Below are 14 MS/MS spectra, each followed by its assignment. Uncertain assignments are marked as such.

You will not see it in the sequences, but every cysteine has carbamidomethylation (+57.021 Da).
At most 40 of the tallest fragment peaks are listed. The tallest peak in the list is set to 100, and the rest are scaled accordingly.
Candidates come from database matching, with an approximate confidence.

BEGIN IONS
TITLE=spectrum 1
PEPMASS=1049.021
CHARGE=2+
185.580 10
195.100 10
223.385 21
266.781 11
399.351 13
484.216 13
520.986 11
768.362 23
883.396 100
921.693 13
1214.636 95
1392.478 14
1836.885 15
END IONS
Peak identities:
m/z 1214.636: y_11
m/z 768.362: b_6
m/z 883.396: b_7 +D
Rank 1: RFSVYDDPVRASQDSQVK (confidence 0.60) / none of these (confidence 0.40)

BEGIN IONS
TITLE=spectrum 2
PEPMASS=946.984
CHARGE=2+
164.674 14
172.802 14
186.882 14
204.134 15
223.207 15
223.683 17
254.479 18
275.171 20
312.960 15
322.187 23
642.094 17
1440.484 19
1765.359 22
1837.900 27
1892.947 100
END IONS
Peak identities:
m/z 204.134: y_2 +GK
m/z 275.171: y_3 +A
m/z 322.187: b_3 +IAH
Rank 1: IAHDAGALFHTDAVQAAGK (confidence 0.60) / none of these (confidence 0.40)

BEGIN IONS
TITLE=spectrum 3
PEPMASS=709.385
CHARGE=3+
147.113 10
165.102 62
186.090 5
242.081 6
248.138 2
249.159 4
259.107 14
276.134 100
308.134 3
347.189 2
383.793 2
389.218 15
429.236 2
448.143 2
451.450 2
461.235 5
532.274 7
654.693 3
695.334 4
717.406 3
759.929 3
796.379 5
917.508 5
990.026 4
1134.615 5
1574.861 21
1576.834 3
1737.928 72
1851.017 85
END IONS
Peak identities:
m/z 147.113: y_1 +K
m/z 347.189: y_3 +AE
m/z 461.235: y_4 +N
m/z 532.274: y_5 +A
m/z 695.334: y_6 +Y
m/z 796.379: y_7 +T
m/z 1134.615: y_10 +PIK
m/z 1574.861: y_14
m/z 1737.928: y_15 +Y
m/z 276.134: b_2 +FQ
m/z 389.218: b_3 +L
m/z 259.107: b_2-NH3
m/z 248.138: a_2
Rank 1: FQLYGNLRPIKTYANAEK (confidence 0.99)
Bonds covered: 10 of 17

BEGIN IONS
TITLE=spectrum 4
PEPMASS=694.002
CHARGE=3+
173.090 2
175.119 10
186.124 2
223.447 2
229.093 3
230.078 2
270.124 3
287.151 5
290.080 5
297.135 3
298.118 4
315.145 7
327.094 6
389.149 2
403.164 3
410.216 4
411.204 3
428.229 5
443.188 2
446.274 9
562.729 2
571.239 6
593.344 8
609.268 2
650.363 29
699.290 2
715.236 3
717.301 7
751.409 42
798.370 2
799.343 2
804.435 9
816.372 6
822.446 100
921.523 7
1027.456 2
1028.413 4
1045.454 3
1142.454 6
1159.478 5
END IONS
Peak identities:
m/z 175.119: y_1 +R
m/z 446.274: y_4 +ATV
m/z 593.344: y_5 +F
m/z 650.363: y_6 +G
m/z 751.409: y_7 +T
m/z 822.446: y_8 +A
m/z 921.523: y_9 +V
m/z 315.145: b_2 +QW
m/z 428.229: b_3 +I
m/z 717.301: b_5 +CE
m/z 816.372: b_6 +V
m/z 1159.478: b_9 +DNN
m/z 804.435: y_8-H2O
m/z 297.135: b_2-H2O
m/z 298.118: b_2-NH3
m/z 410.216: b_3-H2O
m/z 411.204: b_3-NH3
m/z 571.239: b_4-NH3
m/z 699.290: b_5-H2O
m/z 799.343: b_6-NH3
m/z 1028.413: b_8-NH3
m/z 1142.454: b_9-NH3
m/z 287.151: a_2
m/z 173.090: internal AT
m/z 229.093: internal NN
m/z 230.078: internal DN
m/z 290.080: internal CE
m/z 389.149: internal CEV
m/z 403.164: internal ICE
m/z 443.188: internal VDNN
Rank 1: QWICEVDNNVATGFATVR (confidence 0.99)
Bonds covered: 11 of 17

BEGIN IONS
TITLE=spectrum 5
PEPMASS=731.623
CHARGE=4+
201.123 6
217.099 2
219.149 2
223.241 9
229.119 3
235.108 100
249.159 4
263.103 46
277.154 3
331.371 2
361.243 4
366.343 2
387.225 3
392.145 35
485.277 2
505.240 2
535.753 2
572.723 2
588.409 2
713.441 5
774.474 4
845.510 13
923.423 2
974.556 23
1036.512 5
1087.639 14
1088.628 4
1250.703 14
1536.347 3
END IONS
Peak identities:
m/z 361.243: y_3 +TLK
m/z 588.409: y_5 +KV
m/z 774.474: y_7 +AD
m/z 845.510: y_8 +A
m/z 974.556: y_9 +E
m/z 1087.639: y_10 +I
m/z 1250.703: y_11 +Y
m/z 263.103: b_2 +DF
m/z 392.145: b_3 +E
m/z 235.108: a_2
m/z 201.123: internal VT
m/z 229.119: internal EV
m/z 249.159: internal IY-CO
m/z 277.154: internal IY
Rank 1: DFEVFPEREEGPGAIYIEAADKVTLK (confidence 0.90)
Bonds covered: 9 of 25

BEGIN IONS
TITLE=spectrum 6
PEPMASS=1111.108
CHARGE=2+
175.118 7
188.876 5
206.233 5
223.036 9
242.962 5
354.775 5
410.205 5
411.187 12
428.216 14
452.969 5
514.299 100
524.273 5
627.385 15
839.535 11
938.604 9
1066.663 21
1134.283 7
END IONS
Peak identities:
m/z 175.118: y_1 +R
m/z 514.299: y_4 +PIE
m/z 627.385: y_5 +I
m/z 839.535: y_7 +IV
m/z 938.604: y_8 +V
m/z 1066.663: y_9 +Q
m/z 428.216: b_4
m/z 410.205: b_4-H2O
m/z 411.187: b_4-NH3
m/z 524.273: b_5-NH3
Rank 1: QALDIDDGDLVQVIVIPIER (confidence 0.90)
Bonds covered: 7 of 19

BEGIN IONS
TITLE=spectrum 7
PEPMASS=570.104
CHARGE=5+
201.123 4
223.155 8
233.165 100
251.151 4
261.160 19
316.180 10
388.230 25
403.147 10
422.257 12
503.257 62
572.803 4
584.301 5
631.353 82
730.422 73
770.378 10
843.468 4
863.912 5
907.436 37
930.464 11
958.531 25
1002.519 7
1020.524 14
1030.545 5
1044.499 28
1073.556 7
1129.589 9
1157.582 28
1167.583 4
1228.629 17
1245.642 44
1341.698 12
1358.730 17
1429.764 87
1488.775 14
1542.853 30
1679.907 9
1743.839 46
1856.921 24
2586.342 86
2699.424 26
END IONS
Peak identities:
m/z 388.230: y_3 +VNR
m/z 503.257: y_4 +D
m/z 631.353: y_5 +K
m/z 316.180: y_5^2+
m/z 730.422: y_6 +V
m/z 422.257: y_7^2+ +I
m/z 958.531: y_8 +D
m/z 1073.556: y_9 +D
m/z 572.803: y_10^2+ +A
m/z 1245.642: y_11 +T
m/z 1358.730: y_12 +I
m/z 1429.764: y_13 +A
m/z 1542.853: y_14 +I
m/z 1679.907: y_15 +H
m/z 2586.342: y_23
m/z 2699.424: y_24 +L
m/z 261.160: b_2 +FL
m/z 1030.545: b_9
m/z 1167.583: b_10 +H
m/z 584.301: b_10^2+
m/z 1488.775: b_13 +HIA
m/z 1228.629: y_11-NH3
m/z 1341.698: y_12-NH3
m/z 233.165: a_2
m/z 223.155: internal IH-CO
m/z 251.151: internal IH
m/z 403.147: internal TADD
Rank 1: FLQERGEGIHHIAITADDIVKDVNR (confidence 0.99)
Bonds covered: 16 of 24

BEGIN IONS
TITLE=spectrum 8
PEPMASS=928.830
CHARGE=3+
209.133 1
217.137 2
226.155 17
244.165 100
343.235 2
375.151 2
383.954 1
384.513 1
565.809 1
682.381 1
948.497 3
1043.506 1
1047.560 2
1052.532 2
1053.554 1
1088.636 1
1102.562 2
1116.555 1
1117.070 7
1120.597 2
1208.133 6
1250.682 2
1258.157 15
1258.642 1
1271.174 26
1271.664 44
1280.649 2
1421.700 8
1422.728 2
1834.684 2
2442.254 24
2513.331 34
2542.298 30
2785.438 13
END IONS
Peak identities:
m/z 244.165: y_2 +PK
m/z 343.235: y_3 +V
m/z 1250.682: y_10
m/z 682.381: y_11^2+ +L
m/z 948.497: b_8
m/z 1047.560: b_9 +V
m/z 1421.700: b_13
m/z 1052.532: b_18^2+
m/z 1116.555: b_19^2+ +Q
m/z 2442.254: b_21 +PL
m/z 1271.174: b_22^2+ +V
m/z 226.155: y_2-H2O
m/z 565.809: b_10-H2O^2+
m/z 1043.506: b_18-H2O^2+
m/z 217.137: a_2
m/z 375.151: internal TASD
Rank 1: MIGDRVYLVTASDLYSYRQPLVPK (confidence 0.90)
Bonds covered: 8 of 23

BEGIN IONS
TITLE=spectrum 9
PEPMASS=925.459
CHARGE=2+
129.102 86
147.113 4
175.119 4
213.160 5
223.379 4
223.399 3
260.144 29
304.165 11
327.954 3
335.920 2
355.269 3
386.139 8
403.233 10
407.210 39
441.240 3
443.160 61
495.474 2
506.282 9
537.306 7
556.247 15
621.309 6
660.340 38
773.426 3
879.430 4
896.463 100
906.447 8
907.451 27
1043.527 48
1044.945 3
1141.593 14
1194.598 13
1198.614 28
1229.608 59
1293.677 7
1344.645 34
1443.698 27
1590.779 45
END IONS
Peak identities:
m/z 175.119: y_1 +R
m/z 896.463: y_7
m/z 1043.527: y_8 +F
m/z 1229.608: y_9 +W
m/z 1344.645: y_10 +D
m/z 1443.698: y_11 +V
m/z 1590.779: y_12 +F
m/z 260.144: b_2 +MK
m/z 407.210: b_3 +F
m/z 506.282: b_4 +V
m/z 621.309: b_5 +D
m/z 879.430: y_7-NH3
Rank 1: MKFVDWFPYYQGIR (confidence 0.99)
Bonds covered: 7 of 13

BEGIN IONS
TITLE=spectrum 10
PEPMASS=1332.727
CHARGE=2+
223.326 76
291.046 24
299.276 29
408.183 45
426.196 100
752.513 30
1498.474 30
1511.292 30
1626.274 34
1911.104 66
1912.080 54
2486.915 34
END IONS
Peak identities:
m/z 1911.104: y_19
m/z 426.196: b_4
m/z 408.183: b_4-H2O
Rank 1: [-17.0265]-QNSISQIPVLDGSKVVGILTEDGLAK (confidence 0.60) / none of these (confidence 0.40)

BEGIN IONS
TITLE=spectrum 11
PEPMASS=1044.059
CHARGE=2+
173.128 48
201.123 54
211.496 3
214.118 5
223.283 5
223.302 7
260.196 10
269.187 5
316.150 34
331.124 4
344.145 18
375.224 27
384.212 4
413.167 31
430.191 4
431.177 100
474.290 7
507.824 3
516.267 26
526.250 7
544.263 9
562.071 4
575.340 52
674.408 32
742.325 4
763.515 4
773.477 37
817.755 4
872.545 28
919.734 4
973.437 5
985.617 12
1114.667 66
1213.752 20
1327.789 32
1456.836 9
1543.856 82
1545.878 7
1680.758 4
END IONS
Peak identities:
m/z 260.196: y_2 +LK
m/z 375.224: y_3 +D
m/z 474.290: y_4 +V
m/z 575.340: y_5 +T
m/z 674.408: y_6 +V
m/z 773.477: y_7 +V
m/z 872.545: y_8 +V
m/z 1114.667: y_10 +EL
m/z 1213.752: y_11 +V
m/z 1327.789: y_12 +N
m/z 1456.836: y_13 +E
m/z 1543.856: y_14 +S
m/z 201.123: b_2 +SL
m/z 316.150: b_3 +D
m/z 431.177: b_4 +D
m/z 544.263: b_5 +I
m/z 973.437: b_9
m/z 413.167: b_4-H2O
m/z 526.250: b_5-H2O
m/z 742.325: b_7-H2O
m/z 173.128: a_2
m/z 516.267: a_5
m/z 214.118: internal NV
m/z 331.124: internal SEN
m/z 344.145: internal LDD
m/z 430.191: internal SENV
Rank 1: SLDDISENVELVVVTVDLK (confidence 0.99)
Bonds covered: 15 of 18

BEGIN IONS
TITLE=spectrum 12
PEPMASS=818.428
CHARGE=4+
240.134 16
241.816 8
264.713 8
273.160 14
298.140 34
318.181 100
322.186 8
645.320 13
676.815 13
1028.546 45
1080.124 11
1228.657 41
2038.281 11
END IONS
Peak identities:
m/z 322.186: y_2 +FR
m/z 645.320: y_4 +HW
m/z 1028.546: y_8
m/z 1228.657: y_10 +TV
m/z 318.181: b_3 +FAV
m/z 298.140: internal PAE
Rank 1: FAVFPAEKPDLADNSVDLITVAQALHWFR (confidence 0.60) / none of these (confidence 0.40)

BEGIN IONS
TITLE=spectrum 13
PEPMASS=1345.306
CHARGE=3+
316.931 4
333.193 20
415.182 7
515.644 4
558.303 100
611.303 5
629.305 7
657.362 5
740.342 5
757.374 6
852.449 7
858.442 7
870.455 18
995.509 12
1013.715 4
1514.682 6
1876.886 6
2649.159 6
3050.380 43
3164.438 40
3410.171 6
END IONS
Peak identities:
m/z 333.193: y_2 +WK
m/z 558.303: y_4 +PQ
m/z 657.362: y_5 +V
m/z 858.442: y_7 +SN
m/z 995.509: y_8 +H
m/z 1514.682: y_12
m/z 3164.438: y_27
m/z 629.305: b_6
m/z 757.374: b_7 +Q
m/z 870.455: b_8 +I
m/z 611.303: b_6-H2O
m/z 740.342: b_7-NH3
m/z 852.449: b_8-H2O
m/z 415.182: internal GLDE
Rank 1: LGLDETQILTAAQMADRLDYDSVWAM[+15.9949]DHSNVPQWK (confidence 0.75) / LGLDETQILTAAQM[+15.9949]ADRLDYDSVWAMDHSNVPQWK (confidence 0.10)

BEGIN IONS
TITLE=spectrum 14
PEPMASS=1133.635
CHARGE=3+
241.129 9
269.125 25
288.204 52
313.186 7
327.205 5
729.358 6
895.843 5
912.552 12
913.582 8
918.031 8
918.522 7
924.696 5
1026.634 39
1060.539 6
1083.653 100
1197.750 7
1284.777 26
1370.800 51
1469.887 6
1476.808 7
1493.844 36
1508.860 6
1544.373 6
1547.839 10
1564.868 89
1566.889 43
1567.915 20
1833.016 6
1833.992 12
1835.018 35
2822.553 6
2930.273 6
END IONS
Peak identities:
m/z 288.204: y_2 +IR
m/z 1026.634: y_9
m/z 1083.653: y_10 +G
m/z 1370.800: y_13 +SSI
m/z 1469.887: y_14 +V
m/z 1835.018: y_18
m/z 918.031: y_18^2+
m/z 313.186: b_3 +QAL
m/z 1493.844: b_14
m/z 1564.868: b_15 +A
m/z 1833.016: b_18 +PGN
m/z 912.552: y_8-NH3
m/z 1476.808: b_14-NH3
m/z 1547.839: b_15-NH3
m/z 269.125: internal PGN
m/z 327.205: internal ALAA
Rank 1: QALAAIEDADRIIIAPGNPVSSIGPTLALKDIR (confidence 0.90)
Bonds covered: 9 of 32

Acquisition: Sample species: Nitrososphaera viennensis EN76. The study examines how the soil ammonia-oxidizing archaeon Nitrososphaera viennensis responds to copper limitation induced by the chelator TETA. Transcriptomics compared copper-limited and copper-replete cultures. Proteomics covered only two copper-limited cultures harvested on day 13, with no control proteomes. The protease used was trypsin. Spectra were acquired on Q Exactive Plus. Multiply charged fragments may be listed at their singly charged m/z, since the data were charge-deconvoluted.